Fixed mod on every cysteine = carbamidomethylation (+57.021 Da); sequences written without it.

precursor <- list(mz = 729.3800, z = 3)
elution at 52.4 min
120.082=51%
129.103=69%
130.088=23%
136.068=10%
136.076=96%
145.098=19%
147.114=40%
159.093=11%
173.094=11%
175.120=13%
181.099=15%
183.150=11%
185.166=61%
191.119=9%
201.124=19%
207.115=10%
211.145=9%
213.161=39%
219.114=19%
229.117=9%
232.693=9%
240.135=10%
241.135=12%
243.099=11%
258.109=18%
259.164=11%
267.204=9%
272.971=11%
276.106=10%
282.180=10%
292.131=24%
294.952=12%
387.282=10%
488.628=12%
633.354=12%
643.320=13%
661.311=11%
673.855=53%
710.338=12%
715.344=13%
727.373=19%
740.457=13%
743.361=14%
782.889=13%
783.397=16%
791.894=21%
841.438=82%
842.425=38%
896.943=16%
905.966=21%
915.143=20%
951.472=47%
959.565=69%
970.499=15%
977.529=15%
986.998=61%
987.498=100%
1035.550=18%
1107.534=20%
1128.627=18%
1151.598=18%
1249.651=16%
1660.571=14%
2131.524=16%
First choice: VLYQ[+0.9840]VEGFVDKNNDLLYR (0.70); else VLYQVEGFVDKNNDLLYR picked at isotope +1 (0.20)
Protein match: Unconventional myosin-Ib (MYO1B, O43795); Species: Homo sapiens; Observed mass: 2185.118 Da
Marked peaks (top candidate): 120.082 -> immonium F, 136.076 -> immonium Y, 175.120 -> y1, 185.166 -> a2, 213.161 -> b2, 727.373 -> y12²⁺, 782.889 -> y13-H2O²⁺, 783.397 -> y13-NH3²⁺, 791.894 -> y13²⁺, 841.438 -> y14²⁺, 896.943 -> y15-H2O²⁺, 905.966 -> y15²⁺, 987.498 -> y16²⁺, 1035.550 -> y8, 1249.651 -> y10

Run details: The sample comes from Homo sapiens. Proteins were subjected to digestion with trypsin. The experiment used HCD for fragmentation.